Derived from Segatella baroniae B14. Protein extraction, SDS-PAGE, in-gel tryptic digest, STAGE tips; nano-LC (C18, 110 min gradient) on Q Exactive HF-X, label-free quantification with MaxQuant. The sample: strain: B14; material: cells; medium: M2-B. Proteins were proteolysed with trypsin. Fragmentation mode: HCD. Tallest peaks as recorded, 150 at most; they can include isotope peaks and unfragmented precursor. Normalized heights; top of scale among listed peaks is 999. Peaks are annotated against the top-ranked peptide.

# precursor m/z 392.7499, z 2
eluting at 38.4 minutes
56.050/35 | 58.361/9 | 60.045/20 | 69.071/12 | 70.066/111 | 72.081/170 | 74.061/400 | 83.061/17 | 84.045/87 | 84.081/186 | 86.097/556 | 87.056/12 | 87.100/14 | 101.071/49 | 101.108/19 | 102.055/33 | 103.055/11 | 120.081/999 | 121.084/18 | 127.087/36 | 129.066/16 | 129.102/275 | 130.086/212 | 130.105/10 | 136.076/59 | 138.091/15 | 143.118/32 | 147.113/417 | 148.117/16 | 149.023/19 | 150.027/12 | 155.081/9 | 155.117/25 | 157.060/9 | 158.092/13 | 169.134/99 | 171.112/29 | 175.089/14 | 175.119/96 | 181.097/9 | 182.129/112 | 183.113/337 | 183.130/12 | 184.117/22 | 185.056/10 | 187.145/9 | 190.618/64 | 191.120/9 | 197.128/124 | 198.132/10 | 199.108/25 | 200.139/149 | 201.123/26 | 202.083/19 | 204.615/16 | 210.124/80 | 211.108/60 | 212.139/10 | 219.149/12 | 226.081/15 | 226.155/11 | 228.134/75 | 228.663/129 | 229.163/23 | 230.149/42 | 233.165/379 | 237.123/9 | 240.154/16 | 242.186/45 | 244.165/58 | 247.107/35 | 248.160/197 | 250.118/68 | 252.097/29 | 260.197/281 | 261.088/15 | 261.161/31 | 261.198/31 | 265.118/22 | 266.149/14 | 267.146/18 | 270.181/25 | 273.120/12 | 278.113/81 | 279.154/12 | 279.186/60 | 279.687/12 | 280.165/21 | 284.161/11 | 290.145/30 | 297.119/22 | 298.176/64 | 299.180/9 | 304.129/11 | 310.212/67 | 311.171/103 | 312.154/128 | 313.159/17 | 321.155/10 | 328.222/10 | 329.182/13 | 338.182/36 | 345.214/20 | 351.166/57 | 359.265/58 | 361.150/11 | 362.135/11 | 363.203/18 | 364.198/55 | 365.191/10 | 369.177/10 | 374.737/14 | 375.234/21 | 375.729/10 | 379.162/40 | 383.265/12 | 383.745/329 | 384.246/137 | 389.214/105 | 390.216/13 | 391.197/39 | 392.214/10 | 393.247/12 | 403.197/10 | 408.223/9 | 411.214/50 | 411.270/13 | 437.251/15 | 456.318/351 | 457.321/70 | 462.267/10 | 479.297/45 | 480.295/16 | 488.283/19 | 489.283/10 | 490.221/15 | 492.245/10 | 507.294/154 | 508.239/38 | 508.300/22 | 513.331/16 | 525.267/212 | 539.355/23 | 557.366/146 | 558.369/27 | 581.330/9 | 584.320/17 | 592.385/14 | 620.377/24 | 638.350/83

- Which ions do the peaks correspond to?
  - 147.113: y1
- 260.197: y2
- 359.265: y3
- 456.318: y4
- 228.663: y4++
- 557.366: y5
- 279.186: y5++
- 228.134: b2
- 329.182: b3
- 129.102: y1-H2O
- 130.086: y1-NH3
- 242.186: y2-H2O
- 539.355: y5-H2O
- 270.181: y5-H2O++
- 210.124: b2-H2O
- 211.108: b2-NH3
- 311.171: b3-H2O
- 312.154: b3-NH3
- 408.223: b4-H2O
- 507.294: b5-H2O
- 620.377: b6-H2O
- 101.071: a1
- 200.139: a2
- 383.745: parent-H2O++
- 169.134: internal PV-CO
- 171.112: internal TP-CO
- 181.097: internal TP-H2O
- 183.113: internal VT-H2O
- 197.128: internal PV
- 199.108: internal TP
- 201.123: internal VT
- 280.165: internal VTP-H2O
- 298.176: internal VTP
- 310.212: internal PVL
- 70.066: immonium P
- 72.081: immonium V
- 74.061: immonium T
- 84.045: immonium Q-NH3
- 84.081: immonium K-NH3
- 86.097: immonium L/I
- 101.108: immonium K
- 87.100: immonium L/I iso1
- 130.105: y1-H2O iso1
- 148.117: y1 iso1
- 184.117: internal VT-H2O iso1
- 198.132: internal PV iso1
- 229.163: y4++ iso1
- 261.198: y2 iso1
- 279.687: y5++ iso1
- 299.180: internal VTP iso1
- 313.159: b3-NH3 iso1
- 384.246: parent-H2O++ iso1
- 457.321: y4 iso1
- 508.300: b5-H2O iso1
- 558.369: y5 iso1

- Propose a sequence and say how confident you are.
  {"QVTPVLK": 0.99}

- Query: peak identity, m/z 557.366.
  It is y5 at m/z 557.366: the last 5 residues (TPVLK), charge 1+.

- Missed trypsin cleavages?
  No.